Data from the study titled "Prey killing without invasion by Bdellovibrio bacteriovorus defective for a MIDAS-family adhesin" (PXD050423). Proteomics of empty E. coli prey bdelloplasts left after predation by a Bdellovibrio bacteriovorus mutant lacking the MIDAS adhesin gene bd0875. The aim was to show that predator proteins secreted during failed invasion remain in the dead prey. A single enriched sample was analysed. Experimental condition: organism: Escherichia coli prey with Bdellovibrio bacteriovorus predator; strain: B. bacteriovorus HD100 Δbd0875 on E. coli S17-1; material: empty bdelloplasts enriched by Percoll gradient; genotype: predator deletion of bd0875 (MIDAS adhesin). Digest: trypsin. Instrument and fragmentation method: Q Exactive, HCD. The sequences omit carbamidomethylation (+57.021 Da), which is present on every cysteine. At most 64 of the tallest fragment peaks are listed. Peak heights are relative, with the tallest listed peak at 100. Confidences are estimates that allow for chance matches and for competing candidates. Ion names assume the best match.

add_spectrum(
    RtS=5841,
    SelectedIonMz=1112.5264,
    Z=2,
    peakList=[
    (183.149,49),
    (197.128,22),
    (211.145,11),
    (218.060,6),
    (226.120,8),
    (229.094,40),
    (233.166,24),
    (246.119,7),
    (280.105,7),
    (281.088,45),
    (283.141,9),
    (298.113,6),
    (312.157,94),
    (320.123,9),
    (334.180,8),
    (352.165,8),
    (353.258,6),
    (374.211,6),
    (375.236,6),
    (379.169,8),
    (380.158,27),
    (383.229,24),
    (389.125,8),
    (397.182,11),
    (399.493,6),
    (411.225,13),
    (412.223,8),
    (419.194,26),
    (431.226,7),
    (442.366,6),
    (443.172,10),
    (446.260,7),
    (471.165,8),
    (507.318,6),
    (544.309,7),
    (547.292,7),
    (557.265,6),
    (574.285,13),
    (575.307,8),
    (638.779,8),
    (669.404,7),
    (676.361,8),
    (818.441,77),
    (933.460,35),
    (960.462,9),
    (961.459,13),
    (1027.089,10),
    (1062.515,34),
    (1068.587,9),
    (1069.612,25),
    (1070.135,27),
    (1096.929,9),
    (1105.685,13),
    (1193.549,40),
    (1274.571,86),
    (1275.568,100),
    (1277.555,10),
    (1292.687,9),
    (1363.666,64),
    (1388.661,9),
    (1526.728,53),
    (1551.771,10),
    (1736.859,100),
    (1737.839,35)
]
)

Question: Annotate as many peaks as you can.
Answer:
- b12-NH3 13C, 1275.568
- y16, 1736.859
- b12-NH3, 1274.571
- y8, 818.441
- y13, 1363.666
- y14, 1526.728
- internal PI-CO, 183.149
- b3, 229.094
- y11, 1193.549
- y9, 933.460
- y10, 1062.515
- internal VP, 197.128
- internal PI, 211.145
- internal IYG, 334.180
- b4, 389.125
- y6, 676.361
- y5, 575.307
- b5-NH3, 471.165
- y3, 375.236
- internal PIY, 374.211
- internal GC, 218.060

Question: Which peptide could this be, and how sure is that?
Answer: GNGCVPIYGLMEDAATAEISR (almost certain)

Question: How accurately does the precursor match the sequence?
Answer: Since the calculated m/z is 1112.5223, the error works out to +3.7 ppm.

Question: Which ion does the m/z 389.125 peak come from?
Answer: The identity of the m/z 389.125 peak is b4: the first 4 residues (GNGC), charge 1+.